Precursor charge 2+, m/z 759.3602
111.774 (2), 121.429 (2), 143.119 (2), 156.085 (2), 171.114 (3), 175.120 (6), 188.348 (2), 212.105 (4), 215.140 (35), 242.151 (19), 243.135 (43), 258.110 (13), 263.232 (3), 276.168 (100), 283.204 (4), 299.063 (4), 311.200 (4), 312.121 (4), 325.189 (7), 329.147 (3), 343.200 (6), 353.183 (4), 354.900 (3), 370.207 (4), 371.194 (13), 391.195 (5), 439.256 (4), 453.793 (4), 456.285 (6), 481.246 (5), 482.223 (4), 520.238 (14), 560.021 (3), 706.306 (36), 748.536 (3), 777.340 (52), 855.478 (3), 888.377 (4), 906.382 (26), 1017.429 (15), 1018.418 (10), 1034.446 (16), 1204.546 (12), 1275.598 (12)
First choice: LEAGLQEAGEEDTR, high
Monoisotopic mass: 1516.7005 Da | Backbone bonds with an ion: 11 of 13 | Protein match: Kinetochore protein Spc24 (SPC24, Q8NBT2) | Organism: Homo sapiens
Fragment annotation: internal GL-CO at 143.119, internal GL at 171.114, y1 at 175.120, a2 at 215.140, internal LQ at 242.151, b2 at 243.135, internal QE at 258.110, y2 at 276.168, internal QEA at 329.147, a4 at 343.200, b4-H2O at 353.183, b4 at 371.194, y3 at 391.195, y4 at 520.238, y6 at 706.306, y7 at 777.340, y8-H2O at 888.377, y8 at 906.382, y9 at 1034.446, y11 at 1204.546, y12 at 1275.598

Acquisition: Sampled organism(s): Homo sapiens. Fragmentation type: HCD.